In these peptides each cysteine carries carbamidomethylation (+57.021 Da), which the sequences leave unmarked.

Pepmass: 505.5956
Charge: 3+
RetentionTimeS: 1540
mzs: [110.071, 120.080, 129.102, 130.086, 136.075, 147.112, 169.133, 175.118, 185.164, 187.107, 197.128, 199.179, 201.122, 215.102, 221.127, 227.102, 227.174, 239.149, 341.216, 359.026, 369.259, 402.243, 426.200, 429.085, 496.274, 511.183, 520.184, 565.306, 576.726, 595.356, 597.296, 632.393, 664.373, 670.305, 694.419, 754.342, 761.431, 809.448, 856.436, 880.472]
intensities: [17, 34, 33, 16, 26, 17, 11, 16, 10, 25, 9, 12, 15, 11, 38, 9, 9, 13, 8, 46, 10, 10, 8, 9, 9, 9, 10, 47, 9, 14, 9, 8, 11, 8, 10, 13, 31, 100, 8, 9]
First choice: QKWE(-18.01)AEPVYVQR (0.20); else QKWEAE(-18.01)PVYVQR (0.20); else something else (0.60)
Observed mass: 1513.765 Da
Fragment matches (best match): [(120.080, "b2-18(2+)"), (136.075, "immonium Y"), (175.118, "y1"), (239.149, "b2-18"), (402.243, "y3"), (426.200, "b7(2+)"), (565.306, "y4"), (664.373, "y5"), (754.342, "b6"), (761.431, "y6")]

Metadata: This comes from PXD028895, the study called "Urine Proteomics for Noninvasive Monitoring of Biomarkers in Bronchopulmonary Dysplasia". The origin of the sample is Homo sapiens. Sample conditions: material: urine; time: within 72 hours of birth; extract: MStern Blotting tryptic digest. The proteins underwent trypsin digestion. Measured on Q Exactive (HCD).